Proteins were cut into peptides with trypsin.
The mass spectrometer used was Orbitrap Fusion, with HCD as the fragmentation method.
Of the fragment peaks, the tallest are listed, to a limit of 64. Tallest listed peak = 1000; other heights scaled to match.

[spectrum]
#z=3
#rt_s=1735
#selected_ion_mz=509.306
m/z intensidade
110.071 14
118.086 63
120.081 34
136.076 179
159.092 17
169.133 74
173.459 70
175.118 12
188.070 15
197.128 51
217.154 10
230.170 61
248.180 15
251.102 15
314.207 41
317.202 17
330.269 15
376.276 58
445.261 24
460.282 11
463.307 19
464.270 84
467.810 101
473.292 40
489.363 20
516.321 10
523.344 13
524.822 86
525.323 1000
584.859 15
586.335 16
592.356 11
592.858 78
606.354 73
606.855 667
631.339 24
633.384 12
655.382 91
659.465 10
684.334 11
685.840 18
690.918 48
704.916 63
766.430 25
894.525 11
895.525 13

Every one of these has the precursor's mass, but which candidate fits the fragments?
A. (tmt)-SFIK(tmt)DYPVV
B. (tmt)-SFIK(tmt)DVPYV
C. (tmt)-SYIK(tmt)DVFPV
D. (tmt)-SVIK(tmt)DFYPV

A, namely (tmt)-SFIK(tmt)DYPVV. The b and y ions that match come to 10 for A, 6 for B, 3 for C and 3 for D.

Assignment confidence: confident
Identified fragments: 118.086: y_1, 120.081: immonium F, 136.076: immonium Y, 169.133: int. PV-CO, 197.128: int. PV, 217.154: y_2, 230.170: whole tag, 314.207: y_3, 317.202: b_1, 464.270: b_2, 467.810: b_4^2+, 473.292: int. K(tmt)D, 516.321: b_5-H2O^2+, 525.323: b_5^2+, 606.855: b_6^2+, 655.382: b_7^2+, 704.916: b_8^2+